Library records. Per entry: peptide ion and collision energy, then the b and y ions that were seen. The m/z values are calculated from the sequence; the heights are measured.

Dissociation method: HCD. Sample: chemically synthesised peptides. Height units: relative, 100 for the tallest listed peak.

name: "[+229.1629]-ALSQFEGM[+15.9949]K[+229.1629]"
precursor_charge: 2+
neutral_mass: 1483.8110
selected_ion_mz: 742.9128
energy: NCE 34
mz: [301.207, 376.276, 414.291, 501.323, 580.333, 629.382, 709.375, 776.450, 856.444, 905.493, 962.514, 1071.534, 1109.550]
int: [100, 47, 99, 47, 31, 54, 16, 34, 18, 59, 15, 25, 9]
ann: ["b1", "y1", "b2", "b3", "y3", "b4", "y4", "b5", "y5", "b6", "b7", "y7", "b8"]

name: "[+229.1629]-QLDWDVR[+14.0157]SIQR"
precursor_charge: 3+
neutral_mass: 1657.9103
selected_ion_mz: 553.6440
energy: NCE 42
mz: [175.119, 303.178, 337.209, 358.229, 386.743, 416.262, 471.313, 503.294, 537.296, 578.819, 586.340, 651.352, 772.419, 887.446, 986.514]
int: [33, 5, 2, 30, 100, 4, 15, 26, 9, 2, 42, 2, 3, 22, 2]
ann: ["y1", "y2", "y5^2", "b1", "y6^2", "y3", "b2", "y4", "y8^2", "b7^2", "b3", "y10^2", "b4", "b5", "b6"]

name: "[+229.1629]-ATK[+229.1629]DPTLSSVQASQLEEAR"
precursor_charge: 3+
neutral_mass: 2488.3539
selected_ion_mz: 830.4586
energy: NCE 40
mz: [175.119, 246.156, 301.207, 375.199, 380.260, 402.255, 437.774, 504.241, 536.824, 593.366, 617.325, 636.882, 680.398, 729.932, 745.384, 759.513, 793.961, 829.480, 832.416, 872.996, 874.540, 903.453, 1031.512, 1072.640, 1095.084, 1130.580, 1158.128, 1185.724, 1217.612, 1304.644, 1417.728, 1518.776, 1615.829]
int: [15, 17, 7, 8, 3, 3, 100, 4, 15, 9, 4, 9, 12, 5, 3, 1, 7, 3, 10, 2, 11, 13, 12, 2, 1, 7, 1, 1, 6, 11, 4, 1, 17]
ann: ["y1", "y2", "b1", "y3", "b3^2", "b2", "b4^2", "y4", "b6^2", "b7^2", "y5", "b8^2", "b9^2", "b10^2", "y6", "b3", "b11^2", "b12^2", "y7", "b13^2", "b4", "y8", "y9", "b6", "y18^2", "y10", "b18^2", "b7", "y11", "y12", "y13", "y14", "y15"]

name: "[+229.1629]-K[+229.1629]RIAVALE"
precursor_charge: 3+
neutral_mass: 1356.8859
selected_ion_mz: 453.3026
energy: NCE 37
mz: [148.060, 261.145, 372.268, 428.810, 464.329, 513.863, 549.382, 605.924, 1026.719, 1097.756]
int: [34, 12, 6, 3, 26, 70, 100, 8, 2, 1]
ann: ["y1", "y2", "b2^2", "b3^2", "b4^2", "b5^2", "b6^2", "b7^2", "b5", "b6"]

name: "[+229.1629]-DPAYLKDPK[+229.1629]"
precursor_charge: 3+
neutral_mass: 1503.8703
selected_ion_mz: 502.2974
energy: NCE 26
mz: [237.168, 294.681, 345.197, 358.729, 376.276, 415.271, 459.268, 473.328, 496.803, 513.287, 516.782, 565.308, 580.847, 588.355, 676.350, 716.450, 789.434, 917.529]
int: [7, 4, 16, 14, 16, 4, 2, 100, 1, 14, 89, 3, 12, 31, 28, 7, 28, 1]
ann: ["y2^2", "y3^2", "b1", "y4^2", "y1", "y5^2", "b6^2", "y2", "y6^2", "b3", "b7^2", "b8^2", "y8^2", "y3", "b4", "y4", "b5", "b6"]

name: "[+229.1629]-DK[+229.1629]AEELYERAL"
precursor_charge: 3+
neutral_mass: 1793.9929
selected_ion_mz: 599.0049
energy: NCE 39
mz: [132.102, 203.139, 345.197, 351.731, 359.240, 387.250, 451.771, 488.283, 516.292, 572.834, 651.346, 654.366, 718.887, 725.909, 764.430, 893.473, 1022.515, 1031.577, 1093.552]
int: [15, 9, 41, 12, 28, 9, 36, 7, 100, 73, 15, 24, 26, 14, 35, 11, 3, 4, 7]
ann: ["y1", "y2", "b1", "b2^2", "y3", "b3^2", "b4^2", "y4", "b5^2", "b6^2", "y5", "b7^2", "b8^2", "y10^2", "y6", "y7", "y8", "b5", "y9"]

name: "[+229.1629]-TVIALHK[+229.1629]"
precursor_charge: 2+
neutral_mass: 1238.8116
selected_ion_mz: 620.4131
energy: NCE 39
mz: [331.218, 349.232, 376.276, 405.774, 430.286, 455.308, 513.335, 543.370, 614.407, 626.419, 697.456, 727.492, 810.540, 864.550, 909.608]
int: [71, 2, 95, 2, 76, 2, 100, 69, 97, 41, 55, 60, 33, 16, 19]
ann: ["b1", "y4^2", "y1", "y5^2", "b2", "y6^2", "y2", "b3", "b4", "y3", "y4", "b5", "y5", "b6", "y6"]

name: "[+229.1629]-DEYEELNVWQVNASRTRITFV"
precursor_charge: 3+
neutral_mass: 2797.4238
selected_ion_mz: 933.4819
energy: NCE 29
mz: [265.155, 345.197, 474.240, 490.288, 632.362, 637.303, 736.435, 766.346, 789.431, 838.965, 895.388, 952.529, 1008.472, 1017.050, 1081.571, 1122.515, 1163.103, 1221.584, 1227.624]
int: [15, 73, 50, 12, 8, 19, 19, 38, 15, 19, 100, 65, 38, 38, 23, 73, 58, 62, 58]
ann: ["y2", "b1", "b2", "y8^2", "y11^2", "b3", "y6", "b4", "y13^2", "y14^2", "b5", "y16^2", "b6", "y17^2", "y18^2", "b7", "y19^2", "b8", "y20^2"]